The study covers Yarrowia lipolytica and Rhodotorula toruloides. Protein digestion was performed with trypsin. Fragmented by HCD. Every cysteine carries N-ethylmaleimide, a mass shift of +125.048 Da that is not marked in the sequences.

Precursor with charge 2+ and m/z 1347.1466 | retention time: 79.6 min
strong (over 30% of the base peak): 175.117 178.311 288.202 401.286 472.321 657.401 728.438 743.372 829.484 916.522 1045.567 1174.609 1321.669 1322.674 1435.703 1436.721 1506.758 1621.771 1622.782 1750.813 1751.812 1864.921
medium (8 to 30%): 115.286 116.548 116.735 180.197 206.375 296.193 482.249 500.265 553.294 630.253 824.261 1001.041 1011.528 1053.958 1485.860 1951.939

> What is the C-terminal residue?
Arginine, R.

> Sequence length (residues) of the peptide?
It has 26 residues.

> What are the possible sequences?
VTLADAGDSIEDANFEESTANAAILR, probability 0.99

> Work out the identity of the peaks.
{"175.117": "y1", "288.202": "y2", "296.193": "b3-H2O", "401.286": "y3", "472.321": "y4", "500.265": "b5", "553.294": "b6-H2O", "657.401": "y6", "728.438": "y7", "829.484": "y8", "916.522": "y9", "1045.567": "y10", "1174.609": "y11", "1321.669": "y12", "1435.703": "y13", "1506.758": "y14", "1621.771": "y15", "1750.813": "y16", "1751.812": "y16 isotope"}

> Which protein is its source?
leucine--tRNA ligase (Rt10032_c11g4397, A0A511KJ46, Rhodotorula toruloides), residues 786 to 811 (other genes whose proteins hold it: 2).